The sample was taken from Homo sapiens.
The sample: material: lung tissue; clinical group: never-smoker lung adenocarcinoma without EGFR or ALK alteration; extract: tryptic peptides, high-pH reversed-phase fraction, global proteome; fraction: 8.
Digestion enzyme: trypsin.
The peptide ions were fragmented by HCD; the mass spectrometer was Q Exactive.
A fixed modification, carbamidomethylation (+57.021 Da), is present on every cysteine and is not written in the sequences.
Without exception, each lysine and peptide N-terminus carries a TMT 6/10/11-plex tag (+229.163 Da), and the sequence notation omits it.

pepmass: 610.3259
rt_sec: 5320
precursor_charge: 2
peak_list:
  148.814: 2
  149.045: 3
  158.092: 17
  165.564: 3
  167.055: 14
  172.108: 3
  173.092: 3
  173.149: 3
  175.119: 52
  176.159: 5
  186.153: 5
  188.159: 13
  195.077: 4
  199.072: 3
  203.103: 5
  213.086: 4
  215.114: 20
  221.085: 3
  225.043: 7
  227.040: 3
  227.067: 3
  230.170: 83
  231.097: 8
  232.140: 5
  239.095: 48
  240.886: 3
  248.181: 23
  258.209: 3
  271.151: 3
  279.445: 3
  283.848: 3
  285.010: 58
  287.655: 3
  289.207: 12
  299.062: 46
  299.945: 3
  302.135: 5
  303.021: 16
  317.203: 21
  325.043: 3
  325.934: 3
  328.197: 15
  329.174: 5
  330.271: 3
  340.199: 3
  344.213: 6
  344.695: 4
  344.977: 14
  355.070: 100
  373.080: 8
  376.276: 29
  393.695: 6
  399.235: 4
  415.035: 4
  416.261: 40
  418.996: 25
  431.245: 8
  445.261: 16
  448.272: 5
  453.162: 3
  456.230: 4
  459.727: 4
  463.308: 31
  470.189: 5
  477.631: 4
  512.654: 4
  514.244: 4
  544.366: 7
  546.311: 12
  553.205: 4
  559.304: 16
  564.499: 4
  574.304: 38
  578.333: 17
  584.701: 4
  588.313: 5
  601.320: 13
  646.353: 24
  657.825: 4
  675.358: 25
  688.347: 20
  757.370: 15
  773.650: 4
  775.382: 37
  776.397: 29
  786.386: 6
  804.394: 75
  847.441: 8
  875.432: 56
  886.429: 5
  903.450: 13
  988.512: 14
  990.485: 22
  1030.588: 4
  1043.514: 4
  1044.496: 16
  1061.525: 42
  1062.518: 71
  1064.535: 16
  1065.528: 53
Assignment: SQETEALGR
Reliability: 99%
Mods: only the fixed ones
Calculated mass: 1218.6407 Da
Error: -2.8 ppm
Bonds covered: 8 of 8
From protein: Nucleobindin-1 (NUCB1, Q02818)
Specificity: one end was not made by the enzyme
Stretches of unproven order: none
Peak annotations: y1 (175.12), y2 (232.14), y4 (416.26), y6 (646.35), y8 (903.45), b1 (317.20), b2 (445.26), b3 (574.30), b4 (675.36), b5 (804.39), b6 (875.43), b7 (988.51), y1-NH3 (158.09), y2-NH3 (215.11), y3-NH3 (328.20), y4-NH3 (399.24), y8-NH3 (886.43), b5-H2O (786.39), a1 (289.21), a3 (546.31), a5 (776.40), a6 (847.44), precursor-H2O²⁺ (601.32), int. TEA (302.14), whole tag (230.17)